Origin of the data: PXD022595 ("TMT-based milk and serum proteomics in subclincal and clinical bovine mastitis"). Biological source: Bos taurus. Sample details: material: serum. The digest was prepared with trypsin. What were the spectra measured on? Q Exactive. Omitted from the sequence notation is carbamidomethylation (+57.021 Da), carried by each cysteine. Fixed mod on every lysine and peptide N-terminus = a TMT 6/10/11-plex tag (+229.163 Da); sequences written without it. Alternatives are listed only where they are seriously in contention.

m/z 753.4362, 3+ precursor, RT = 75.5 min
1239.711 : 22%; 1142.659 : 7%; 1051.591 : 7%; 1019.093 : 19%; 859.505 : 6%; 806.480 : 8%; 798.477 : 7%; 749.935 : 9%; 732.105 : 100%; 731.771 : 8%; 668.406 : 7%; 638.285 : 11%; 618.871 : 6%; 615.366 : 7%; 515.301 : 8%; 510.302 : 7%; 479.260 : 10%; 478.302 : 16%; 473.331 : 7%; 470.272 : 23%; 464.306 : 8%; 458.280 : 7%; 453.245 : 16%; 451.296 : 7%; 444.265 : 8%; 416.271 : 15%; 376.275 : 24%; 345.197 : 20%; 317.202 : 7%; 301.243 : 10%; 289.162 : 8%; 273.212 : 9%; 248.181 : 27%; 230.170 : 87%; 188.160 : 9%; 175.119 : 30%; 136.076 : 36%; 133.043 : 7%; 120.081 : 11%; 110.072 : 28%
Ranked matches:
1. DVAM(+15.99)KPPSVYLLPPTR [0.99]
Modified residues: oxidation on M4 | Calculated monoisotopic mass: 2257.2910 Da | Precursor error: -1.9 ppm | Intensity explained: 59% | Bonds covered: 8 of 15 | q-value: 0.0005 | Order taken from the database: M4-K5, P7-V9, Y10-L12, P13-T15
Assignments:
1239.711 : 22% y11; 1142.659 : 7% y10; 1051.591 : 7% unknown; 1019.093 : 19% unknown; 859.505 : 6% y7; 806.480 : 8% unknown; 798.477 : 7% unknown; 749.935 : 9% unknown; 732.105 : 100% parent-CH4SO+++; 731.771 : 8% unknown; 668.406 : 7% unknown; 638.285 : 11% unknown; 618.871 : 6% unknown; 615.366 : 7% unknown; 515.301 : 8% b3; 510.302 : 7% b5++; 479.260 : 10% unknown; 478.302 : 16% unknown; 473.331 : 7% unknown; 470.272 : 23% y4; 464.306 : 8% unknown; 458.280 : 7% unknown; 453.245 : 16% y4-NH3; 451.296 : 7% unknown; 444.265 : 8% b2; 416.271 : 15% a2; 376.275 : 24% unknown; 345.197 : 20% b1; 317.202 : 7% a1; 301.243 : 10% unknown; 289.162 : 8% unknown; 273.212 : 9% unknown; 248.181 : 27% unknown; 230.170 : 87% whole tag; 188.160 : 9% unknown; 175.119 : 30% y1; 136.076 : 36% Y immonium; 133.043 : 7% unknown; 120.081 : 11% unknown; 110.072 : 28% unknown